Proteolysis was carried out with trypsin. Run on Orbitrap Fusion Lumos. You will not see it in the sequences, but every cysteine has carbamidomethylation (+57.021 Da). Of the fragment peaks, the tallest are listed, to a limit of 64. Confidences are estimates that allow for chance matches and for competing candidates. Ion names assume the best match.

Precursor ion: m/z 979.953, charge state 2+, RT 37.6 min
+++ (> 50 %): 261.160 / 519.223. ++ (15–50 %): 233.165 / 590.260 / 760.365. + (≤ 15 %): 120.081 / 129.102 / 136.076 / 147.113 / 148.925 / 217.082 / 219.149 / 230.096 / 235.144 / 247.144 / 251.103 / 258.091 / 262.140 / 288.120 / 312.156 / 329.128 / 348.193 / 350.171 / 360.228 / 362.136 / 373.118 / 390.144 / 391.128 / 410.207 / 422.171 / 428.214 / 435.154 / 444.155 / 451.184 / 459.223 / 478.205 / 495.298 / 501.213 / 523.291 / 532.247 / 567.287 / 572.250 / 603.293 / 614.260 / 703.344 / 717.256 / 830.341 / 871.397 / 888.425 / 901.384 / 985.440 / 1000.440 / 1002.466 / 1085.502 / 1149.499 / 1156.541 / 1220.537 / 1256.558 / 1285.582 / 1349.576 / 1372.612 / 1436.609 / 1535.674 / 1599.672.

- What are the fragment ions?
  120.081 (Imm-F), 129.102 (y1-H2O), 136.076 (Imm-Y), 147.113 (y1), 217.082 (SE internal), 219.149 (FV-CO internal), 230.096 (PC-CO internal), 233.165 (a2), 247.144 (FV internal), 251.103 (YS internal), 258.091 (PC internal), 261.160 (b2), 262.140 (y2), 288.120 (SEA internal), 329.128 (APC internal), 350.171 (VYS internal), 360.228 (b3), 373.118 (PCD internal), 390.144 (M[Oxidation]NQ internal), 410.207 (FVY internal), 422.171 (y3), 435.154 (SEAM[Oxidation] internal), 444.155 (APCD internal), 451.184 (YSEA internal), 495.298 (a4), 501.213 (y4-H2O), 519.223 (y4), 523.291 (b4), 572.250 (y5-H2O), 590.260 (y5), 703.344 (y6), 760.365 (y7), 871.397 (y8-NH3), 888.425 (y8), 985.440 (y9-NH3), 1002.466 (y9), 1085.502 (y10-CH4SO), 1149.499 (y10), 1156.541 (y11-CH4SO), 1220.537 (y11), 1256.558 (b11), 1285.582 (y12-CH4SO), 1349.576 (y12), 1372.612 (y13-CH4SO), 1436.609 (y13), 1535.674 (y14-CH4SO), 1599.672 (y14)

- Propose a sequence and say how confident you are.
  LFVYSEAM[Oxidation]NQGLAPCDK
Confidence: firm
Alternatives: n/a

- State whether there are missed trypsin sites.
  Missed sites: 0.

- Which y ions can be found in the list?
  y1, y2, y3, y4, y5, y6, y7, y8, y9, y10, y11, y12, y13 and y14.